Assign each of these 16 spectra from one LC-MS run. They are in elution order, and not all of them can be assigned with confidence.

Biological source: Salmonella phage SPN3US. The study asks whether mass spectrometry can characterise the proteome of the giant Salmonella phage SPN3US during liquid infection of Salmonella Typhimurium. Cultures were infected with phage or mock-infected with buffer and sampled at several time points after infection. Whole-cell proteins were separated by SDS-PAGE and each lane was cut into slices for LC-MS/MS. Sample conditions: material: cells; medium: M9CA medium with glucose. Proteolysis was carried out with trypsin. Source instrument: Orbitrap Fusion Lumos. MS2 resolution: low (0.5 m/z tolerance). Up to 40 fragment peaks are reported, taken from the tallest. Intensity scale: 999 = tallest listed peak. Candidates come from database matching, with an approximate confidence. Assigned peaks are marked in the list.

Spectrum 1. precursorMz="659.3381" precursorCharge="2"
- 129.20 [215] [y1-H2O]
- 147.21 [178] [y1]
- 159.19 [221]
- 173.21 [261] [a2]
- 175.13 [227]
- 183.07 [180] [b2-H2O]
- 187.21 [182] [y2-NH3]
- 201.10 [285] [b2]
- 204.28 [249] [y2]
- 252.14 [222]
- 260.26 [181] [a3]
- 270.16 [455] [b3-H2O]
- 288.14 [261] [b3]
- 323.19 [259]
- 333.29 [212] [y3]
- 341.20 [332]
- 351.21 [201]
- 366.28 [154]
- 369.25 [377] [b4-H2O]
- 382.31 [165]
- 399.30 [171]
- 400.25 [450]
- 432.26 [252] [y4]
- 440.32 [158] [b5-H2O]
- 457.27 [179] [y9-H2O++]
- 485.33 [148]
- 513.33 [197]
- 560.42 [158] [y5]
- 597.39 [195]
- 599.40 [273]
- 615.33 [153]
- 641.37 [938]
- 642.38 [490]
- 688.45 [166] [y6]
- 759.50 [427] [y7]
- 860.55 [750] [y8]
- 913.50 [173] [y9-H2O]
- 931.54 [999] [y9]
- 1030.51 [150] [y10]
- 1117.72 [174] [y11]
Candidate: EASVATAQQVQ(deam)GK (0.98)
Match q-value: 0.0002 | Precursor neutral mass: 1316.662 Da

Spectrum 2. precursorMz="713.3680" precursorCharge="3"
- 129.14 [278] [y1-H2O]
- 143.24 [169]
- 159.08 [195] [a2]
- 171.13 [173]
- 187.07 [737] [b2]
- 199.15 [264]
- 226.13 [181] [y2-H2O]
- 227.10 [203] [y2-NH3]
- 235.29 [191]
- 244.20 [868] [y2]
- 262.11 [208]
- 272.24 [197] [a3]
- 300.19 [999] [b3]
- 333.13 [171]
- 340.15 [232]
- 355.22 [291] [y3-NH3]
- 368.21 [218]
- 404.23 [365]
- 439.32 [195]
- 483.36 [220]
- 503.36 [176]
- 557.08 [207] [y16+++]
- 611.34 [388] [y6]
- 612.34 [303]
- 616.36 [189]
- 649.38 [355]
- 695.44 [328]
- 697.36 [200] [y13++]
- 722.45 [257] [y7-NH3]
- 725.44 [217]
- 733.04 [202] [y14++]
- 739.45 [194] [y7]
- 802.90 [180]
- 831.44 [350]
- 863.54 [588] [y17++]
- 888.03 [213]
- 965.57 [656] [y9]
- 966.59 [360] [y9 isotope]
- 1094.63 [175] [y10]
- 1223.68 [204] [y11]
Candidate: GEILGGM(ox)AAVEQ(deam)PEKPAAQPK (0.98)
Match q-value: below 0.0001 | Precursor neutral mass: 2137.082 Da

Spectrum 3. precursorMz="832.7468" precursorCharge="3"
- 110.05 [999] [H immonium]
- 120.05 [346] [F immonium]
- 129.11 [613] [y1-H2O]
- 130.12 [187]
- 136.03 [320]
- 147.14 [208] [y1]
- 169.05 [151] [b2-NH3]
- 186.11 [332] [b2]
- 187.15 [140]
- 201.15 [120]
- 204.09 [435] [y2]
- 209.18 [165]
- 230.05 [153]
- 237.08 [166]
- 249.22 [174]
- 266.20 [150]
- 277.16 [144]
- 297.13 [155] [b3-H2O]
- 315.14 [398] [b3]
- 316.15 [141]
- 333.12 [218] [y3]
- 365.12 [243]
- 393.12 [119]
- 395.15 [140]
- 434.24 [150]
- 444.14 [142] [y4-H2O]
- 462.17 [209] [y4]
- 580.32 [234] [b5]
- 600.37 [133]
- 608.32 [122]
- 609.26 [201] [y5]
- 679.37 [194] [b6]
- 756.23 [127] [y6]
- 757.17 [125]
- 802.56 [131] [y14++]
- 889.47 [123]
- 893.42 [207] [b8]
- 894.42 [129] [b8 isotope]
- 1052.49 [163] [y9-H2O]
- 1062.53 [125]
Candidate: GKEQHVTIPAHQ(deam)VNAEFFEEGK (0.40); else GKEQHVTIPAHQVN(deam)AEFFEEGK (0.20)
Precursor neutral mass: 2495.219 Da

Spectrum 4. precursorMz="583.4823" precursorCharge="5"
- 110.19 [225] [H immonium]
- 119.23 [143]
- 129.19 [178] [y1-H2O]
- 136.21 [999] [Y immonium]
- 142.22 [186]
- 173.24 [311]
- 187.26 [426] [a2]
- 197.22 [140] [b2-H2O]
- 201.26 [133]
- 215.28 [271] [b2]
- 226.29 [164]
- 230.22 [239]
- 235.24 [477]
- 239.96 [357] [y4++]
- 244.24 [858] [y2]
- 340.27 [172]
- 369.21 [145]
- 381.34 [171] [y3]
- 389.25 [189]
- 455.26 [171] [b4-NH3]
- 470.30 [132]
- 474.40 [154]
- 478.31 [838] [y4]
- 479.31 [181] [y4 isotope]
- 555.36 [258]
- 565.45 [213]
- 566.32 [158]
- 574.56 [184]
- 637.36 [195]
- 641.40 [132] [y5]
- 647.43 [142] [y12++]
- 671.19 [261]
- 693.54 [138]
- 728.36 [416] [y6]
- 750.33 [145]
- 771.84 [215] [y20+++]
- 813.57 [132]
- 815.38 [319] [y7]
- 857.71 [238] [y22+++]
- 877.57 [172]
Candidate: LTQEQMDNFRQEVHGNGLSSYPHPK via the M+1 peak (0.90)
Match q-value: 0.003 | Precursor neutral mass: 2912.375 Da (M+1 peak)

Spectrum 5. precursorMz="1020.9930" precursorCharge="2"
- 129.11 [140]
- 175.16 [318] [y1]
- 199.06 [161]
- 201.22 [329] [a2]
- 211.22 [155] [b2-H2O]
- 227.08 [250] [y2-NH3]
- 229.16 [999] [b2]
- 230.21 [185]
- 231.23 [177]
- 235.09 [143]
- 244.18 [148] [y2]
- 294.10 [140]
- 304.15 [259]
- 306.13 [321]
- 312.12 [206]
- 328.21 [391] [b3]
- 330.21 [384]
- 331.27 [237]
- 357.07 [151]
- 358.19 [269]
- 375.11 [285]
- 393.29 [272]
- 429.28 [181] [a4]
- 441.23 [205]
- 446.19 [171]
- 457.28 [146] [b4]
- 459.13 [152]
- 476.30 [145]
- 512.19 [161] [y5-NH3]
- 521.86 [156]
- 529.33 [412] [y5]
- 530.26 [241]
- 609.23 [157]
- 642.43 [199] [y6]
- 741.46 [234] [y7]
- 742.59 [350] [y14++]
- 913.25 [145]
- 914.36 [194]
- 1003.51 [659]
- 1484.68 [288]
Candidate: VEVETPEENTGDVIGDLS(-h2o)R (0.60); else VEVETPEENTGDVIGD(-h2o)LSR (0.30)
Precursor neutral mass: 2039.971 Da

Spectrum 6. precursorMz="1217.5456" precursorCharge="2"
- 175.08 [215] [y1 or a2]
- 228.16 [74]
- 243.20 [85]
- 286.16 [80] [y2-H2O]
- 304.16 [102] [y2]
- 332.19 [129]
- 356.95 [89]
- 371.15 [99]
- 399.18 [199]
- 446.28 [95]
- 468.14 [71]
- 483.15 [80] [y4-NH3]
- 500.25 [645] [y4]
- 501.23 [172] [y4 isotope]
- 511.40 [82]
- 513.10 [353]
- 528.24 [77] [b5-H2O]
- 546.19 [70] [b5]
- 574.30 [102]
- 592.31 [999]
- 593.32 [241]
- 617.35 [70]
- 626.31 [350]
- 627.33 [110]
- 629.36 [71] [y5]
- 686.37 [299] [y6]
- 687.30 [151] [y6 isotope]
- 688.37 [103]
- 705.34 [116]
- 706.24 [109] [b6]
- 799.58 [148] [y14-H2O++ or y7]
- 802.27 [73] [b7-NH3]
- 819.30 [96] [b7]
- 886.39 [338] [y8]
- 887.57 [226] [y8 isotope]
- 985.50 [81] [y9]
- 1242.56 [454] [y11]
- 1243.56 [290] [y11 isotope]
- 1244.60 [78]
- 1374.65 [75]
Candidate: SN(deam)QNTC(cam)INQMPC(cam)VSLGEPVER (0.40); else SNQN(deam)TC(cam)INQMPC(cam)VSLGEPVER (0.40); else SNQ(deam)NTC(cam)INQMPC(cam)VSLGEPVER (0.15)
Precursor neutral mass: 2433.077 Da

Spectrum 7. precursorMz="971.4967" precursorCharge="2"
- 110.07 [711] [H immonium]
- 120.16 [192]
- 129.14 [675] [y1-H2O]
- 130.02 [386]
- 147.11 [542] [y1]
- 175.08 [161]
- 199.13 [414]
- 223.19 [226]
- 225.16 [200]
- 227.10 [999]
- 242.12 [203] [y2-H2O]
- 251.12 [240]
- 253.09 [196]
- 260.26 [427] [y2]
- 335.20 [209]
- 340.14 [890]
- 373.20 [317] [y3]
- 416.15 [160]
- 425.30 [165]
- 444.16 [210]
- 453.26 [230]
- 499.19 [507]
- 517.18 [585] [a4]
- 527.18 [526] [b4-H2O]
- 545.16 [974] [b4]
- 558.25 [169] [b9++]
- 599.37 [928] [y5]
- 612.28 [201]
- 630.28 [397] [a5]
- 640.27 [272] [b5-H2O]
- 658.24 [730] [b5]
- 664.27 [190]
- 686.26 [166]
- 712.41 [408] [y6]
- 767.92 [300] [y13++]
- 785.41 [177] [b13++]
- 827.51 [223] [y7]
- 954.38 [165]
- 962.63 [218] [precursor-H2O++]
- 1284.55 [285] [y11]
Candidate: EYDHIKDVN(deam)DLPELLK (0.95)
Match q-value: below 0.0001 | Precursor neutral mass: 1940.979 Da

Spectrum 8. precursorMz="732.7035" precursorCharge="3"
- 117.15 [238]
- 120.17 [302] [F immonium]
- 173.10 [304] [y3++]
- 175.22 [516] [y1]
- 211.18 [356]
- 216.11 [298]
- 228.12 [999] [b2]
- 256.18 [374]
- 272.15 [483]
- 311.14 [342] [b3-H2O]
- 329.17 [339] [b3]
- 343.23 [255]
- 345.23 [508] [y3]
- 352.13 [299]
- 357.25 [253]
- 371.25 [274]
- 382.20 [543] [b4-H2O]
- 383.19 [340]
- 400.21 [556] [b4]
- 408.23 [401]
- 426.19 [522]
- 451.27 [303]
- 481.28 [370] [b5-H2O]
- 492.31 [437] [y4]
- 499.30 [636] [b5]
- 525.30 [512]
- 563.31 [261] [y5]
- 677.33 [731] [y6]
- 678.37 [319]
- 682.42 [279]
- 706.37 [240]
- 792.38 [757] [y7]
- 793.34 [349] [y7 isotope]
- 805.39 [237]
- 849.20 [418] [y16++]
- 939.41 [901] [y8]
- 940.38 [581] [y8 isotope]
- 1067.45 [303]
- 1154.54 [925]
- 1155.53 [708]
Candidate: VQTAVPGTSTVSQ(deam)FDNAFGIR (0.60); else VQTAVPGTSTVSQFDN(deam)AFGIR (0.05)
Precursor neutral mass: 2195.089 Da

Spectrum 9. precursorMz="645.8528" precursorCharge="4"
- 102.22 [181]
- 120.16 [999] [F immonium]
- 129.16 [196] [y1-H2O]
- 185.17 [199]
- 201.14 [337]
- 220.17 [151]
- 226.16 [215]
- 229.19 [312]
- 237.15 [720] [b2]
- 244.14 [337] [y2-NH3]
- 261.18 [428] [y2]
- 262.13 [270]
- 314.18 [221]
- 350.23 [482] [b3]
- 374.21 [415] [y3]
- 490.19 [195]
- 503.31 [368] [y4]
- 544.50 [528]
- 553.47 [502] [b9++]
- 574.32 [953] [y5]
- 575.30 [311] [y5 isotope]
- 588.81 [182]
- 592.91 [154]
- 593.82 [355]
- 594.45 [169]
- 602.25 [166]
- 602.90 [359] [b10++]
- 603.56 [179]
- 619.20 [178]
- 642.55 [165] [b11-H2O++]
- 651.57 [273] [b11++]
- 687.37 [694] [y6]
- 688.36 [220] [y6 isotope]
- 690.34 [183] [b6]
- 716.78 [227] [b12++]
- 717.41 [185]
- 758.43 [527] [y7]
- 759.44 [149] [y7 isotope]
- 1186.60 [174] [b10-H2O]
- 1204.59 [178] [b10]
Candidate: VHIINLEK(cam)TVPMFNEALAELNK (0.70)
Precursor neutral mass: 2579.382 Da

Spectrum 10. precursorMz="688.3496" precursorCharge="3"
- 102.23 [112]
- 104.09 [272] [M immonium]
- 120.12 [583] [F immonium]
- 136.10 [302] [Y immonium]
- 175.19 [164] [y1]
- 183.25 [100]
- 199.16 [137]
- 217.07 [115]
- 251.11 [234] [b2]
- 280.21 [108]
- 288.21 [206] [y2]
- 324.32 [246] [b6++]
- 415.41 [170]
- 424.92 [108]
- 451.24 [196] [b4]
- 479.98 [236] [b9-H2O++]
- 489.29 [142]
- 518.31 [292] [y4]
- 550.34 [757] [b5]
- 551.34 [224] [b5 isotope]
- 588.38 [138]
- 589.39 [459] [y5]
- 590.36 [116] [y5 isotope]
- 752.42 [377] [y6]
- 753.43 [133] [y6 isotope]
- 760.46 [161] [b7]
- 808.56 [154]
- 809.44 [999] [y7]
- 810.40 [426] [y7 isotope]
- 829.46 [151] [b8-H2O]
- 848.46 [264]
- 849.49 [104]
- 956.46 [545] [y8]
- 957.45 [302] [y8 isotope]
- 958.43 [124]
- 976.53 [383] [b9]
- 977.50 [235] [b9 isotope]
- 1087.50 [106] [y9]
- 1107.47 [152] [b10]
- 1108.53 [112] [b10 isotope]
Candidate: IHAEVPLSEMFGYATQ(deam)LR (0.98)
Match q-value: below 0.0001 | Precursor neutral mass: 2062.027 Da

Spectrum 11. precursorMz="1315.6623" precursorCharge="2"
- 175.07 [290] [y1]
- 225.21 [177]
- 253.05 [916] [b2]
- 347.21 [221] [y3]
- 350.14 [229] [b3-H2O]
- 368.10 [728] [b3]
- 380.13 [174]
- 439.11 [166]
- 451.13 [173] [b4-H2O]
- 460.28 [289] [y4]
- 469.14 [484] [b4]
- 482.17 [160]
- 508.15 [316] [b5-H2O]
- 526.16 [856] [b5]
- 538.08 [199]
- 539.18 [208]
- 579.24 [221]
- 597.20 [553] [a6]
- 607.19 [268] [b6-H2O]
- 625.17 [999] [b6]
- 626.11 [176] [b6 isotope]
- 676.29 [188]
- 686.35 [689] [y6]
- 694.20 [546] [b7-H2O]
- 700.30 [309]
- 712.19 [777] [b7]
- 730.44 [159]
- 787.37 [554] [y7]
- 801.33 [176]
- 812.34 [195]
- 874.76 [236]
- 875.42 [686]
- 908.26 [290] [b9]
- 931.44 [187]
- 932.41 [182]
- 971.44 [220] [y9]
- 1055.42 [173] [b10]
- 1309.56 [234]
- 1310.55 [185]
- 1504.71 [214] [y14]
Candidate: DHDTGVSPVFAGGIE(me)YAITPEIATR (0.80)
Precursor neutral mass: 2629.310 Da

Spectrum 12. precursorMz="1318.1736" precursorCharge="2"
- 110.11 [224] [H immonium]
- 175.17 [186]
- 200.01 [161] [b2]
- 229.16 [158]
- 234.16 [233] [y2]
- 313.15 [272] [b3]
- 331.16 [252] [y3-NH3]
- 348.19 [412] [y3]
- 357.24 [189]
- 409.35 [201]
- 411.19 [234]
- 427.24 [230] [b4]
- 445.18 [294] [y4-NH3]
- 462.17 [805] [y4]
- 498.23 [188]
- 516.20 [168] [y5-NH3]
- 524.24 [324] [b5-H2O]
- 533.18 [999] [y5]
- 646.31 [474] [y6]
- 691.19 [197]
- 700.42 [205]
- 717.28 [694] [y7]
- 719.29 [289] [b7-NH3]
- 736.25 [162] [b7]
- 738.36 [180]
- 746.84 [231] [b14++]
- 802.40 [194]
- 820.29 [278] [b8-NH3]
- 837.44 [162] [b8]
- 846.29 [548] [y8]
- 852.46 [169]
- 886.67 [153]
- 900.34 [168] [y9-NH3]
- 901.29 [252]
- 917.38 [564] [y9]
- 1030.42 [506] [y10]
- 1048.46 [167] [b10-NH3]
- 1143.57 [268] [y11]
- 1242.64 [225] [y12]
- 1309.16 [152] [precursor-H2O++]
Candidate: QALNN(deam)GHTVEQAEVLLAEALANNSK (0.85); else QALN(deam)NGHTVEQAEVLLAEALANNSK (0.10)
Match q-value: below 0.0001 | Precursor neutral mass: 2634.333 Da

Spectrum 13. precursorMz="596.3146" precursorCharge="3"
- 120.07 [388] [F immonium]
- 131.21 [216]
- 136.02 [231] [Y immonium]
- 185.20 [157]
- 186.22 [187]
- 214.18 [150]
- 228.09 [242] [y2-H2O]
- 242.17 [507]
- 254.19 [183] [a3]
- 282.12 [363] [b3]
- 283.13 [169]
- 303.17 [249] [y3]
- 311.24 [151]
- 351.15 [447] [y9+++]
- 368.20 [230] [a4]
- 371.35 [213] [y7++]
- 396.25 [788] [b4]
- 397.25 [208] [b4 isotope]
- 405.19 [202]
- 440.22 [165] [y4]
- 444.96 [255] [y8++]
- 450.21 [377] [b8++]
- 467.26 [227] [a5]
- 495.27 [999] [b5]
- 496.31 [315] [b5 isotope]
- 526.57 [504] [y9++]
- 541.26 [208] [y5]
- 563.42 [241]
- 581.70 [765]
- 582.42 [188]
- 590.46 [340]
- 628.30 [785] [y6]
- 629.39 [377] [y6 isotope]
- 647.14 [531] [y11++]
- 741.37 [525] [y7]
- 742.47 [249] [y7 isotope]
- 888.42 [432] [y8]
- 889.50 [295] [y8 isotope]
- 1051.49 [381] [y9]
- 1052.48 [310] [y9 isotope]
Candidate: (pyro)-EGLNVLQYFISTHGAR (0.60)
Precursor neutral mass: 1785.922 Da

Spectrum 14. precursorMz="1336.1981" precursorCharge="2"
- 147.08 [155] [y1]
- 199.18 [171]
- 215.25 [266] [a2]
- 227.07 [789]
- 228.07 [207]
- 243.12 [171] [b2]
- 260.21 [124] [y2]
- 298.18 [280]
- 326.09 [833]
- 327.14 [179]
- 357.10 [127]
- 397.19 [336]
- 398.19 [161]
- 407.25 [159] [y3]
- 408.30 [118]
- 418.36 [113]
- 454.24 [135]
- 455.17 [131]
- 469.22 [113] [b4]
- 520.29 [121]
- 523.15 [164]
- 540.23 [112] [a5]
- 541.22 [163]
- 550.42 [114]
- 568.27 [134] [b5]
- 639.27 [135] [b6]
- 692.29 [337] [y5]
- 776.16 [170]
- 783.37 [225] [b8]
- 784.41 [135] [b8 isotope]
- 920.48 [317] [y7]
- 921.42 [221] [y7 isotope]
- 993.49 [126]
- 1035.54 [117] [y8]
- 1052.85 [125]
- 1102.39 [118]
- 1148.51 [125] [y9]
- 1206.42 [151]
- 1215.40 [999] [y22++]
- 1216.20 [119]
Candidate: EIPQ(deam)VAGSLEEALNALDLDREFLK (0.95)
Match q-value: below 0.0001 | Precursor neutral mass: 2670.382 Da

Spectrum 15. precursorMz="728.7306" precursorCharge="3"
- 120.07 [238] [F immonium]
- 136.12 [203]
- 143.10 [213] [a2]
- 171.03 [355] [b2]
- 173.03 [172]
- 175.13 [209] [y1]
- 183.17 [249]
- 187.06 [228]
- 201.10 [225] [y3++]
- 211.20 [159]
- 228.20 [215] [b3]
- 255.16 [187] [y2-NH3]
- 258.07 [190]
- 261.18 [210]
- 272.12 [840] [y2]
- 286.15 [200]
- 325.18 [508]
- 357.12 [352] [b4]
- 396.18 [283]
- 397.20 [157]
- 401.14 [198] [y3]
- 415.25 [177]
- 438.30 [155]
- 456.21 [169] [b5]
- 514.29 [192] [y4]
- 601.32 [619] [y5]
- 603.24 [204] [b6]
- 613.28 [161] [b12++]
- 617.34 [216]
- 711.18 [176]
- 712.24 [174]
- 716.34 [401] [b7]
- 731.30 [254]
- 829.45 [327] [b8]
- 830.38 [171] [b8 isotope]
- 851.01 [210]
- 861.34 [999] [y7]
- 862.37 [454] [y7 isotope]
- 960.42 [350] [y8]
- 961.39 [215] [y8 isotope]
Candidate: VAGEVFILPLNAVMESLQ(deam)PR (0.99)
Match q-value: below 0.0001 | Precursor neutral mass: 2183.170 Da

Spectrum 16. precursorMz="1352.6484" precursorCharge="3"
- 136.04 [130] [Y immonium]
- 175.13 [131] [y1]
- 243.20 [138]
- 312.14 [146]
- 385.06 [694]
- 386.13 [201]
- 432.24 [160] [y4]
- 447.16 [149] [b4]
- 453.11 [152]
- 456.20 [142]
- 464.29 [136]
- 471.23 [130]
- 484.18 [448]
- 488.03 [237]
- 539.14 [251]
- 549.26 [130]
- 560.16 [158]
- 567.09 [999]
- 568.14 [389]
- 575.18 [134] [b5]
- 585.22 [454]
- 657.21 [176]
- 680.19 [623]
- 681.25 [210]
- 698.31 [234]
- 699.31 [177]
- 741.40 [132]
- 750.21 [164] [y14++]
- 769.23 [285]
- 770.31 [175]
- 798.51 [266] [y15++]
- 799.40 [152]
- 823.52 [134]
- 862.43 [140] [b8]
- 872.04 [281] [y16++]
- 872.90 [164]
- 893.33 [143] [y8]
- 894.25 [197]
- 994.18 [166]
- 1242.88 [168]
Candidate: APMM(ox)QTADGQIEESYSISAGLDFPSVGPQHAYLNSIGR via the M+2 peak (0.45); else APM(ox)MQTADGQIEESYSISAGLDFPSVGPQHAYLNSIGR via the M+2 peak (0.35); else APMM(ox)QTADGQIEESYSISAGLDFPSVGPQHAYLN(deam)SIGR via the M+1 peak (0.05)
Precursor neutral mass: 4054.923 Da (M+2 peak)